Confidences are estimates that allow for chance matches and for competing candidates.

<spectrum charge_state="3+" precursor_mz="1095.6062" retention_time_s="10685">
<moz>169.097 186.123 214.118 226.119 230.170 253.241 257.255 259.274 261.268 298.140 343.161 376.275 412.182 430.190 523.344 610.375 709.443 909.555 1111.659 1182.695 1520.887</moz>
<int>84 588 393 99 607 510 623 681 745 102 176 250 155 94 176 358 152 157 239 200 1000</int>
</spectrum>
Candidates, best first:
1. NVESVTLEVEGYSK(tmt)PQLATTSLVSFK(tmt) (90%)
Mods: a TMT 6/10/11-plex tag on K14 and a TMT 6/10/11-plex tag on K26; Theoretical neutral mass: 3283.7957 Da; Precursor error: +0.3 ppm; Backbone bonds with an ion: 11 of 25; Protein match: SCO-spondin (MGAL_10B040589, A0A8B6DPQ0); Organism: Mytilus galloprovincialis; Neutral mass: 3283.797 Da
Fragment assignments: y1 (376.275) | y2 (523.344) | y3 (610.375) | y4 (709.443) | y6 (909.555) | y8 (1111.659) | y9 (1182.695) | y12 (1520.887) | b2 (214.118) | b3 (343.161) | b4 (430.190) | b4-H2O (412.182) | a2 (186.123) | int(PQ) (226.119) | cleaved tag (230.170)

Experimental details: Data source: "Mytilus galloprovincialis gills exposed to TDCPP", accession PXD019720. Sampled organism(s): Mytilus galloprovincialis. Mediterranean mussels were exposed for 7 and 28 days to seawater (control), an acetone solvent control, or 10 µg/L of the flame retardant TDCPP, and their gill proteomes were compared. Gill protein pools from the six treatments were labelled with TMT 6-plex, with one pool per treatment in each of three multiplexed experiments. Each experiment was split into eight high-pH reversed-phase fractions. Conditions of this sample: run type: fraction series; material: gills; mixed conditions: control, solvent control (acetone) and TDCPP 10 µg/L at 7 and 28 days; extract: high pH reversed-phase peptide fraction; fraction: fraction 5. Enzyme: trypsin. The instrument was LTQ Orbitrap Elite.